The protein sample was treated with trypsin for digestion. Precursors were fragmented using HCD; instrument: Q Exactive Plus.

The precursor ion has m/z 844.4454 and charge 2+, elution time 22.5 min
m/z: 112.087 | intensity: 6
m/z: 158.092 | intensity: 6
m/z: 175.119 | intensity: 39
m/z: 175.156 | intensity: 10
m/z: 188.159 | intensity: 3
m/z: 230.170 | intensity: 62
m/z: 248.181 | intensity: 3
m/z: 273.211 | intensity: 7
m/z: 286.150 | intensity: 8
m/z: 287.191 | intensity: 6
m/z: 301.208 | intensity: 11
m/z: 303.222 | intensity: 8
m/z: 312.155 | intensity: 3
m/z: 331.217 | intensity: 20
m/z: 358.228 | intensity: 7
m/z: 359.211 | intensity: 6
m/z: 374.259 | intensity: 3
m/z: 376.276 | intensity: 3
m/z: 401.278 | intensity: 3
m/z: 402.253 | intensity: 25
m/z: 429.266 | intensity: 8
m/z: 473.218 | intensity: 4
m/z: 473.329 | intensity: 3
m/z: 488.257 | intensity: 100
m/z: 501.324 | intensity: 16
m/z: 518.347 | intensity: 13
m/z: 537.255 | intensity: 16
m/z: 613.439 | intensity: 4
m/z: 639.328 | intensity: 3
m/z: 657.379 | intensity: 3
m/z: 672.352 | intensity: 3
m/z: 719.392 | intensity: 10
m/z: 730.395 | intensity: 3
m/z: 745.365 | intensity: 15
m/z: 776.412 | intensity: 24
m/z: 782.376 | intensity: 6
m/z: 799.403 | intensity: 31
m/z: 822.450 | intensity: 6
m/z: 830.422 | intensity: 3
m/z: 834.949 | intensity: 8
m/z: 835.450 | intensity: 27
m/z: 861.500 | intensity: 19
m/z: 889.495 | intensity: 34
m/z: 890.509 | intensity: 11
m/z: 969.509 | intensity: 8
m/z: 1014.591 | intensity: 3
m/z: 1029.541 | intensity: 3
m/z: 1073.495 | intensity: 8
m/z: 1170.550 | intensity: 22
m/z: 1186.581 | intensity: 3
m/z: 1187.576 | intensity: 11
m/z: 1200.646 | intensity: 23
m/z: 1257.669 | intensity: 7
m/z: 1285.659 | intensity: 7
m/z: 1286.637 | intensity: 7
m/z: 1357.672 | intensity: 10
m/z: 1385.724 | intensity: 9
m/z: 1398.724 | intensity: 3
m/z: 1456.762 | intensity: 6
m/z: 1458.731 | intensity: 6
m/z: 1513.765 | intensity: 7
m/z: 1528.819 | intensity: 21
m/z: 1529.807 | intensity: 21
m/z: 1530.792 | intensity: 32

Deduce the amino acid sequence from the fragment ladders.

Neutral precursor mass: 1686.876 Da, from m/z 844.4454 at charge 2+.

y series, C-terminal residue first, counted from water plus a proton (19.018):
y1 175.119: +156.101 = R
y 488.257: +313.138 = unidentified residues
y 799.403: +311.146 = unidentified residues
y 969.509: +170.106 = a gap consistent with A + V, or G + L/I
y 1187.576: +218.067 = a gap consistent with A + M(+15.99), or M + S
y 1286.637: +99.061 = V
y 1357.672: +71.035 = A
Interval from the last y ion to the full peptide (MH+): 330.21 = T with the terminal +229.16

With a proton (1.007) as the starting point, the b ladder from the N-terminus reads:
b1 331.217: +330.210 = T with the terminal +229.16
b2 402.253: +71.036 = A
b3 501.324: +99.071 = V
b 719.392: +218.068 = a gap consistent with A + M(+15.99), or M + S
b 776.412: +57.020 = G
b 889.495: +113.083 = L/I
b 1200.646: +311.151 = unidentified residues
b 1257.669: +57.023 = G
b 1385.724: +128.055 = a gap consistent with Q, or A + G
Difference between MH+ less water and the last b ion: 284.15 = a gap consistent with Q + R

Joining the ladders at b 1385.724 and y 175.119: 128.05 = Q

From these steps alone: (tmt)-TAV(218.068 Da)GL(311.151 Da)G(128.055 Da)QR. Mass does not tell L from I, so L stands for either.

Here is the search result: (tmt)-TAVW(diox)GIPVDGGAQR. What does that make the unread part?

The gap of 218.068 is W(diox), calculated 218.069.
The gap of 311.151 is PVD, calculated 311.148.
The gap of 128.055 is GA, calculated 128.059.
Its calculated mass is 1686.889 Da, and the precursor gives 1686.876.

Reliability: 0.90
Fragment assignments: y5 = 488.257 | tag ion = 230.170 | y1 = 175.119 | b6 = 889.495 | y8 = 799.403 | precursor-18^2+ = 835.450 | b2 = 402.253 | b5 = 776.412 | b9 = 1200.646 | y11-17 = 1170.550 | b1 = 331.217 | a6 = 861.500 | b3 = 501.324 | y11 = 1187.576 | b4 = 719.392 | y13 = 1357.672 | b12 = 1385.724 | y10 = 969.509 | a1 = 303.222 | y2-17 = 286.150 | b10 = 1257.669 | y12 = 1286.637 | imm(R-17) = 112.087 | y1-17 = 158.092 | y8-17 = 782.376 | a2 = 374.259 | int PVD = 312.155 | a3 = 473.329